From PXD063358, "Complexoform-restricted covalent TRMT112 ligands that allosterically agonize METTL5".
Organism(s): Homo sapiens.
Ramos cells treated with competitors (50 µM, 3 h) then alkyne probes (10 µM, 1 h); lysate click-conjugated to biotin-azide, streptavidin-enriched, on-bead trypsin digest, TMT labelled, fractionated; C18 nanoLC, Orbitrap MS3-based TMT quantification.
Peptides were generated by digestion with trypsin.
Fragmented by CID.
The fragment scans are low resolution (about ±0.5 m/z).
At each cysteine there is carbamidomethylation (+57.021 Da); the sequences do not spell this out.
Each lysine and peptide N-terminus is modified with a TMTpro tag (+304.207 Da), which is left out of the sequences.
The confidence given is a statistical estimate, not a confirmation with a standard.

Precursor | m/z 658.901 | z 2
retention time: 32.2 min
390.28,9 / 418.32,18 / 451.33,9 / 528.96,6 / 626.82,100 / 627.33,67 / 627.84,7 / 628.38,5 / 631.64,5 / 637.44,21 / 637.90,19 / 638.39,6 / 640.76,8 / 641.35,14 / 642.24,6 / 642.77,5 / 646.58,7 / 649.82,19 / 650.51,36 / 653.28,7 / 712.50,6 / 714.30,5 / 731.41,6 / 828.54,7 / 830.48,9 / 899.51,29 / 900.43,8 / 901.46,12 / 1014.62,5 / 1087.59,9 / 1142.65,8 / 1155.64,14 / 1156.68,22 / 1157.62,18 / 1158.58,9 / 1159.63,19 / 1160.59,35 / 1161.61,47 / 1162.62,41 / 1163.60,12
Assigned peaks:
m/z 828.54: y7
m/z 899.51: y8
m/z 418.32: b1
m/z 731.41: b4
m/z 830.48: b5
m/z 901.46: b6
m/z 1014.62: b7
m/z 1142.65: b8
m/z 390.28: a1
m/z 649.82: p-H2O²⁺
m/z 900.43: y8 13C
Ranked matches:
- IANQVAIQR | 99%
Modifications: only the fixed ones
Formula: C51[13C]7H102N16[15N]2O16
Calculated monoisotopic mass: 1315.7897 Da
Matched intensity: 19%
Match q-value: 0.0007
From protein: Bromodomain-containing protein 1 (BRD1, O95696)
Protein's organism: Homo sapiens
Neutral mass: 1315.787 Da
Order not fixed by the main ion series: N3-Q4